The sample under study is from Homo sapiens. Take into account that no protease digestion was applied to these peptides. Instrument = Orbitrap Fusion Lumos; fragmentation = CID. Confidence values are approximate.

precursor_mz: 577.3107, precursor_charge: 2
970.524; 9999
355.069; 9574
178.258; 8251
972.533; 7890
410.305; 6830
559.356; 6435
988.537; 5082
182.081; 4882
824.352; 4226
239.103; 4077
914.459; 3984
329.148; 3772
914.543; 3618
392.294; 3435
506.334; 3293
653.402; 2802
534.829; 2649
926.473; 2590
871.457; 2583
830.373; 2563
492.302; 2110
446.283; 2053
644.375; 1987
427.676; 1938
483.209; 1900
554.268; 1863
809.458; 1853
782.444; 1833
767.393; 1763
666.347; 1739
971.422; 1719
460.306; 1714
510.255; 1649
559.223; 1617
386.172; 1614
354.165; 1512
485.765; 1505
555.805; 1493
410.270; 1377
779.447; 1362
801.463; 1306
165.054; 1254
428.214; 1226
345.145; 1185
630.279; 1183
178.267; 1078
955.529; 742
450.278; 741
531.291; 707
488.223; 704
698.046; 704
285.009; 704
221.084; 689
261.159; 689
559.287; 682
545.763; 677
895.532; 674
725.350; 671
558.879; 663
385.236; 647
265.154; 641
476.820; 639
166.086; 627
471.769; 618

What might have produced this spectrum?
* EELEFKLVF, probability 99%

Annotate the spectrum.
166.086 is y1; 265.154 is y2; 354.165 is b3-H2O; 483.209 is b4-H2O; 485.765 is b8-H2O 2+; 506.334 is y4; 630.279 is b5-H2O; 653.402 is y5; 782.444 is y6; 871.457 is b7-H2O; 895.532 is y7; 970.524 is b8-H2O; 988.537 is b8